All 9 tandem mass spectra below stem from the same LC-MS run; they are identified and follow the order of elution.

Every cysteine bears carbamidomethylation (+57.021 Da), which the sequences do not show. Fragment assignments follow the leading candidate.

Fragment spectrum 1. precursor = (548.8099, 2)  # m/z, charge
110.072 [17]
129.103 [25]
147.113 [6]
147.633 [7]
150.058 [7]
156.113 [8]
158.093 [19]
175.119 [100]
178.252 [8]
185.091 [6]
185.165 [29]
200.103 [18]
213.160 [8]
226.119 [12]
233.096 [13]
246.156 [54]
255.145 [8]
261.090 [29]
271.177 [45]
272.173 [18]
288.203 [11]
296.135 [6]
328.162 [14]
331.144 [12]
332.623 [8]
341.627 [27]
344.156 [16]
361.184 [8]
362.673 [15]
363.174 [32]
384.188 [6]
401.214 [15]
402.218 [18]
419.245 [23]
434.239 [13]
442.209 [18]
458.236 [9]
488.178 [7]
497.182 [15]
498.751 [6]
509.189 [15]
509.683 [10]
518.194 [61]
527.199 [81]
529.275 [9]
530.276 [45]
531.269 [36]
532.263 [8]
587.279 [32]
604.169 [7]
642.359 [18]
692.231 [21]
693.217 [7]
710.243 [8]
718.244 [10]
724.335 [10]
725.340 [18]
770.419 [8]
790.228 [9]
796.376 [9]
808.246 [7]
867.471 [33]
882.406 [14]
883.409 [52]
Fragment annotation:
175.12	y1 +R
361.18	y3 +GE
458.24	y4 +P
529.28	y5 +A
642.36	y6 +L
770.42	y7 +Q
867.47	y8 +P
434.24	y8^2
158.09	y1-NH3
344.16	y3-NH3
Possible identities:
1. TKPQLAPGER - 0.99
Theoretical neutral mass: 1095.6037 Da
Intensity explained: 19%
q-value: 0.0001
Measured neutral mass: 1095.605 Da

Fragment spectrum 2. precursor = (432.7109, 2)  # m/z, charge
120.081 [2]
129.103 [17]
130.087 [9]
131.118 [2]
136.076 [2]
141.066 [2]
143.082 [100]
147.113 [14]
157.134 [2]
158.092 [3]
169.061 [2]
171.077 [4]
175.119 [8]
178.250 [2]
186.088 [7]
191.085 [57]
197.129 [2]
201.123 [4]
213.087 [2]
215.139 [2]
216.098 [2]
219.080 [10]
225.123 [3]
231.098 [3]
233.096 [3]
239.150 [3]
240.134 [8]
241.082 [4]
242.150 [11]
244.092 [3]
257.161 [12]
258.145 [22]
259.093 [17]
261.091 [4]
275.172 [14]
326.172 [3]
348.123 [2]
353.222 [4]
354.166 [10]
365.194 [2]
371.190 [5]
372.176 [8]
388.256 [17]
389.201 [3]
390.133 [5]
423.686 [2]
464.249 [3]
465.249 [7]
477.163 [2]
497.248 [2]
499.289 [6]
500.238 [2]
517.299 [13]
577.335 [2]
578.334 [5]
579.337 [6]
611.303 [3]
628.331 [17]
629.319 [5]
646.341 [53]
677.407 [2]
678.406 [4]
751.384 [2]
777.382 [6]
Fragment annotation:
147.11	y1 +K
275.17	y2 +Q
388.26	y3 +L
517.30	y4 +E
646.34	y5 +E
777.38	y6 +M
219.08	b2 +SM
348.12	b3 +E
477.16	b4 +E
129.10	y1-H2O
130.09	y1-NH3
257.16	y2-H2O
258.15	y2-NH3
499.29	y4-H2O
628.33	y5-H2O
629.32	y5-NH3
191.09	a2
231.10	int. EE-CO
233.10	int. ME-CO
241.08	int. EE-H2O
242.15	int. LQ
259.09	int. EE
261.09	int. ME
354.17	int. EEL-H2O
371.19	int. ELQ
372.18	int. EEL
390.13	int. MEE
500.24	int. EELQ
Possible identities:
1. SMEELQK - 0.99
Theoretical neutral mass: 863.4059 Da
Intensity explained: 62%
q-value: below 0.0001
Measured neutral mass: 863.407 Da

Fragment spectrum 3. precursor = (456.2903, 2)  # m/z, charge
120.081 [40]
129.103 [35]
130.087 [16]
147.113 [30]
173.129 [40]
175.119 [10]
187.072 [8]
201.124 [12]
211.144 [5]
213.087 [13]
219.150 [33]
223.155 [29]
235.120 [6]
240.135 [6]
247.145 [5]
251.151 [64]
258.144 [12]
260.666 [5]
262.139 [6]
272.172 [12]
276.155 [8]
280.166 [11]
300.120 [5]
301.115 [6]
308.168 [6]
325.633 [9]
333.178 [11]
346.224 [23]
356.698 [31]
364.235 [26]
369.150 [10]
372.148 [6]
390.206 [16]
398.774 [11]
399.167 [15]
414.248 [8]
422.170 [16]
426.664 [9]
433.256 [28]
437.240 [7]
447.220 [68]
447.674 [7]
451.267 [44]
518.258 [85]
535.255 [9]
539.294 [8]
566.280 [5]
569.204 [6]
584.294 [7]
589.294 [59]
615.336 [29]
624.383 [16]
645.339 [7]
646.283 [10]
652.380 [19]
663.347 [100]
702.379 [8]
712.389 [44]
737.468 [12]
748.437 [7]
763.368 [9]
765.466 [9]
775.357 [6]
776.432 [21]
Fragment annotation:
147.11	y1 +K
398.77	y7^2
539.29	b5
652.38	b6 +I
765.47	b7 +L
129.10	y1-H2O
130.09	y1-NH3
748.44	b7-NH3
201.12	a2
624.38	a6
737.47	a7
Possible identities:
1. DIRPGILK - 0.90
Theoretical neutral mass: 910.5600 Da
Intensity explained: 14%
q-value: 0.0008
Measured neutral mass: 910.566 Da

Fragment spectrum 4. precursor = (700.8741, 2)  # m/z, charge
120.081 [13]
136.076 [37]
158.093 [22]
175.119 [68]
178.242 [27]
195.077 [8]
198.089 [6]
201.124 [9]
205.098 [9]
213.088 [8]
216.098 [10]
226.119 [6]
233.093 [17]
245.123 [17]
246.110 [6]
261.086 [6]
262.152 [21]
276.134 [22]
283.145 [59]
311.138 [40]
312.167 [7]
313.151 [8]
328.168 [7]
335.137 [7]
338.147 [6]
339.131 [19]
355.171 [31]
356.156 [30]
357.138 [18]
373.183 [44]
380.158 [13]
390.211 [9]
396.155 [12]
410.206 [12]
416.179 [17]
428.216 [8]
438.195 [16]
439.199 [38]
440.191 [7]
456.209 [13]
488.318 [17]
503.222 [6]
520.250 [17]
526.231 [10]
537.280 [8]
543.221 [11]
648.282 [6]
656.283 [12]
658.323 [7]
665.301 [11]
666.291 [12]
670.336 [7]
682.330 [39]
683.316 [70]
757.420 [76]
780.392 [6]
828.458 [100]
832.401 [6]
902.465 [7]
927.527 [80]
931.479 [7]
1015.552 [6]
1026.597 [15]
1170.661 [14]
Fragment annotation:
175.12	y1 +R
262.15	y2 +S
488.32	y4 +II
757.42	y7 +GPD
828.46	y8 +A
927.53	y9 +V
1026.60	y10 +V
158.09	y1-NH3
245.12	y2-NH3
213.09	b2-H2O
357.14	b4-H2O
456.21	b5-H2O
780.39	b9-H2O
226.12	int. AGP
246.11	int. TGS
Possible identities:
1. ETGSVVAGPDIISR - 0.99
Theoretical neutral mass: 1399.7307 Da
Intensity explained: 37%
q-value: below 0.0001
Measured neutral mass: 1399.734 Da

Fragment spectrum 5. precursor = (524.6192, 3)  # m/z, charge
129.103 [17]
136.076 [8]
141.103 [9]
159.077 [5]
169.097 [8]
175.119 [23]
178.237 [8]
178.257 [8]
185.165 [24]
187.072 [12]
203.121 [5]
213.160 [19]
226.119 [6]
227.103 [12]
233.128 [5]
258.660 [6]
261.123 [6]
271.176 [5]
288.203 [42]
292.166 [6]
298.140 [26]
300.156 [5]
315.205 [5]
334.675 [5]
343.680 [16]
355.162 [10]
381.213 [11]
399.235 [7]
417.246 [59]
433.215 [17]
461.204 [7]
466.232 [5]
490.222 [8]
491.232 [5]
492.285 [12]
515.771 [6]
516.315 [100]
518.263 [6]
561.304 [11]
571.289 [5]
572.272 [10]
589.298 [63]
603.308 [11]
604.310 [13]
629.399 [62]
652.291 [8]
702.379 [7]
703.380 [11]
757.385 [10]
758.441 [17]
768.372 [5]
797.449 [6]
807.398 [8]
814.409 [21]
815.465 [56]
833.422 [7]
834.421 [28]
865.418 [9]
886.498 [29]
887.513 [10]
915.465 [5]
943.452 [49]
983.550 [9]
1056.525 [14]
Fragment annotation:
175.12	y1 +R
288.20	y2 +L
417.25	y3 +E
516.32	y4 +V
258.66	y4^2
629.40	y5 +L
315.21	y5^2
758.44	y6 +E
815.47	y7 +G
886.50	y8 +A
983.55	y9 +P
492.29	y9^2
292.17	b2 +KY
518.26	b4 +PE
589.30	b5 +A
343.68	b6^2 +P
757.39	b7 +A
814.41	b8 +G
943.45	b9 +E
271.18	y2-NH3
399.24	y3-H2O
797.45	y7-H2O
571.29	b5-H2O
572.27	b5-NH3
334.68	b6-H2O^2
561.30	a5
141.10	int. AP-CO
159.08	int. GE-CO
169.10	int. AP
185.17	int. LV-CO
187.07	int. GE
213.16	int. LV
226.12	int. PAG
227.10	int. PE
233.13	int. YP-CO
261.12	int. YP
298.14	int. PEA
300.16	int. GEL
355.16	int. PAGE
461.20	int. YPEA
466.23	int. PEAPA
136.08	Y immonium
Possible identities:
1. KYPEAPAGELVELR - 0.99
Theoretical neutral mass: 1570.8355 Da
Intensity explained: 79%
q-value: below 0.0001
Measured neutral mass: 1570.836 Da

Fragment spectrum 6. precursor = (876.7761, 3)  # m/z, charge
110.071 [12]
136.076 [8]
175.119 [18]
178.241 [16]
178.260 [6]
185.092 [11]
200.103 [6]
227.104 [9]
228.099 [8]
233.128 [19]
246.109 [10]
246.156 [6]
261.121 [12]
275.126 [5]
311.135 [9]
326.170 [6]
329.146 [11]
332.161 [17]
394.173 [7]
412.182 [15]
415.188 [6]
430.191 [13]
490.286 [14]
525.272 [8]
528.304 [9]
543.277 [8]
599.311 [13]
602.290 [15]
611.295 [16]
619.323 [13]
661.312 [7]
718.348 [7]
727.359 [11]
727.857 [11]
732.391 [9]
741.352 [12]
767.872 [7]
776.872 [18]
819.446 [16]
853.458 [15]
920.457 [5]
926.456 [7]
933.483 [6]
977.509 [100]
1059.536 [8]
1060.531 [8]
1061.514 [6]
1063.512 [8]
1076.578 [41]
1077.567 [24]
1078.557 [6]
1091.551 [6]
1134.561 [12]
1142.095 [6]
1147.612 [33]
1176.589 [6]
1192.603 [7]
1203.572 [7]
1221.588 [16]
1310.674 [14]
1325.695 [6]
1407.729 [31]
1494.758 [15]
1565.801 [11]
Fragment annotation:
175.12	y1 +R
246.16	y2 +A
490.29	y4 +MI
619.32	y5 +E
819.45	y7 +SL
977.51	y9 +TG
1076.58	y10 +V
1147.61	y11 +A
1310.67	y12 +Y
1407.73	y13 +P
1494.76	y14 +S
1565.80	y15 +A
920.46	y17^2 +HH
246.11	b3 +SGT
926.46	b9
1063.51	b10 +H
1134.56	b11 +A
1221.59	b12 +S
611.30	b12^2
741.35	b14^2 +PY
776.87	b15^2 +A
602.29	y5-NH3
1059.54	y10-NH3
228.10	b3-H2O
329.15	b4-H2O
430.19	b5-H2O
543.28	b6-H2O
1203.57	b12-H2O
767.87	b15-H2O^2
185.09	int. SP
233.13	int. PY-CO
261.12	int. PY
275.13	int. HH
332.16	int. PYA
110.07	H immonium
136.08	Y immonium
1060.53	y10-NH3+i
Possible identities:
1. SGTTTILDHHASPYAVTGSLEMIAR - 0.99
Theoretical neutral mass: 2627.3014 Da
Intensity explained: 71%
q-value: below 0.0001
Measured neutral mass: 2627.306 Da

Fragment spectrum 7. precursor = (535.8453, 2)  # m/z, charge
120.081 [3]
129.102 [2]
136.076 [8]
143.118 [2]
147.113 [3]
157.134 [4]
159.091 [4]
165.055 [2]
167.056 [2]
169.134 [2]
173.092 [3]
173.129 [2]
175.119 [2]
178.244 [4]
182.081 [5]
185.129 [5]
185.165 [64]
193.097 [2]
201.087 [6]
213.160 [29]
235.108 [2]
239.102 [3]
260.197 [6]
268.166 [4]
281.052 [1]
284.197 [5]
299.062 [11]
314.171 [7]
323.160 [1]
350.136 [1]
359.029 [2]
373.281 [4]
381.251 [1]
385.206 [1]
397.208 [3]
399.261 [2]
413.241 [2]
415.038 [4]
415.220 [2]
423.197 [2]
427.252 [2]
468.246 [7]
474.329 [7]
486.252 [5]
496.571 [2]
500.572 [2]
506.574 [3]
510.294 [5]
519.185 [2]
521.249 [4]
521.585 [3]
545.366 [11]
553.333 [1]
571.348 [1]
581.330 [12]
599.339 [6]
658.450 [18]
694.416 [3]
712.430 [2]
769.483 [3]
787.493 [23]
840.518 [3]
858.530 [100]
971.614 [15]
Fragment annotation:
147.11	y1 +K
260.20	y2 +L
373.28	y3 +I
474.33	y4 +T
545.37	y5 +A
658.45	y6 +L
787.49	y7 +E
858.53	y8 +A
971.61	y9 +L
213.16	b2 +VL
284.20	b3 +A
413.24	b4 +E
129.10	y1-H2O
769.48	y7-H2O
840.52	y8-H2O
185.17	a2
157.13	int. LA-CO
173.09	int. AT
185.13	int. LA
201.09	int. AE
314.17	int. LAE
385.21	int. AELA
399.26	int. LATI
415.22	int. ELAT
427.25	int. LAEL
Possible identities:
1. VLAELATILK - 0.99
Theoretical neutral mass: 1069.6747 Da
Intensity explained: 72%
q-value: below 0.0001
Measured neutral mass: 1069.676 Da

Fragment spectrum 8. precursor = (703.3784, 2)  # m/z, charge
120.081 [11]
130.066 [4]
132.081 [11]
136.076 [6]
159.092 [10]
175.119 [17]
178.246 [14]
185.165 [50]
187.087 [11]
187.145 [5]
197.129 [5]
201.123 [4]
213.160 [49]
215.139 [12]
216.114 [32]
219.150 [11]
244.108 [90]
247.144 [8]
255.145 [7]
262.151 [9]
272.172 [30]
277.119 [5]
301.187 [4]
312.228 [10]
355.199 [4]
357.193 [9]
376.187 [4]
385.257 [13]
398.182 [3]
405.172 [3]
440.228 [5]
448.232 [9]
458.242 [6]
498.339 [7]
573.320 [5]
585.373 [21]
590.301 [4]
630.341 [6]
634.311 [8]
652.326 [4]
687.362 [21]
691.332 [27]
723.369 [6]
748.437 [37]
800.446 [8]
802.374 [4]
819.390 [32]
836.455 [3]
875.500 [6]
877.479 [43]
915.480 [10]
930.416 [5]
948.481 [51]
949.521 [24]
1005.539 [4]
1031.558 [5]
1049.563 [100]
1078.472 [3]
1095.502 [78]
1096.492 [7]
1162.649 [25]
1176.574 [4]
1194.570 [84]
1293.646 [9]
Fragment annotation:
175.12	y1 +R
272.17	y2 +P
385.26	y3 +L
498.34	y4 +L
585.37	y5 +S
748.44	y6 +Y
877.48	y7 +E
1049.56	y9 +TA
1162.65	y10 +I
244.11	b2 +GW
357.19	b3 +I
458.24	b4 +T
255.15	y2-NH3
1031.56	y9-H2O
573.32	y10-NH3^2
440.23	b4-H2O
216.11	a2
187.15	int. IT-CO
197.13	int. IT-H2O
201.12	int. SL
215.14	int. IT
136.08	Y immonium
159.09	W immonium
Possible identities:
1. GWITAEYSLLPR - 0.99
Theoretical neutral mass: 1404.7402 Da
Intensity explained: 44%
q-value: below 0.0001
Measured neutral mass: 1404.742 Da
Probable second peptide in the scan: IVVFEQGWWSR (2+), giving b2 213.16, y2 262.15, b3 312.23, y3 448.23, y4 634.31, y5 691.33, y6 819.39, y8 1095.50, y9 1194.57, y10 1293.65

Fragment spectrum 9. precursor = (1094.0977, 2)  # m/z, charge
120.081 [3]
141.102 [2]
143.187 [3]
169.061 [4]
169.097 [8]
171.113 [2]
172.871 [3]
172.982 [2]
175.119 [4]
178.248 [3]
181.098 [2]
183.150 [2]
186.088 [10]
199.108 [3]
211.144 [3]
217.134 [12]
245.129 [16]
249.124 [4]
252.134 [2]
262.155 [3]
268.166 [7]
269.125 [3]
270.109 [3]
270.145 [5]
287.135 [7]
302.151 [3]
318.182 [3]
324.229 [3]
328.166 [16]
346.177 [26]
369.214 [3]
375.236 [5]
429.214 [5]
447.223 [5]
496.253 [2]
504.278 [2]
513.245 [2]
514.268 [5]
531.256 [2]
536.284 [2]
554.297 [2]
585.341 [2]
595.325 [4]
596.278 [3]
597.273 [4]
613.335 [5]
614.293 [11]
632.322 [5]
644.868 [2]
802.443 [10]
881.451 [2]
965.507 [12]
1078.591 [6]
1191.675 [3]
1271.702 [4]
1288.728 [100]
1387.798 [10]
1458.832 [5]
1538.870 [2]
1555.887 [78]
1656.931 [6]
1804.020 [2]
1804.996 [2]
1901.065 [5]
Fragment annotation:
175.12	y1 +R
375.24	y3 +SL
504.28	y4 +E
802.44	y7 +GLQ
965.51	y8 +Y
1078.59	y9 +L
1191.68	y10 +L
1288.73	y11 +P
644.87	y11^2
1387.80	y12 +V
1458.83	y13 +A
1555.89	y14 +P
1656.93	y15 +T
1901.07	y17 +PF
186.09	b2 +GQ
287.14	b3 +T
531.26	b5 +PF
1271.70	y11-NH3
1538.87	y14-NH3
169.06	b2-NH3
269.13	b3-H2O
270.11	b3-NH3
513.25	b5-H2O
614.29	b6-H2O
881.45	b9-H2O
141.10	int. PA-CO
169.10	int. PA
171.11	int. AV
181.10	int. TP-H2O
183.15	int. PL-CO
199.11	int. TP
211.14	int. PL
217.13	int. PF-CO
245.13	int. PF
249.12	int. FT
252.13	int. TPA-H2O
268.17	int. PAV
270.15	int. TPA
324.23	int. PLL
328.17	int. TPF-H2O
346.18	int. TPF
369.21	int. TPAV
447.22	int. TPFT
514.27	int. PFTPA
613.34	int. PFTPAV
120.08	F immonium
Possible identities:
1. GQTPFTPAVPLLYGLQESLR - 0.99
Theoretical neutral mass: 2186.1736 Da
Intensity explained: 89%
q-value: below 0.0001
Measured neutral mass: 2186.181 Da

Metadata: Sample: Moorella thermoacetica ATCC 39073. Sample details: strain: ATCC 39073. Digestion: trypsin. These are HCD spectra acquired on Orbitrap Fusion Lumos.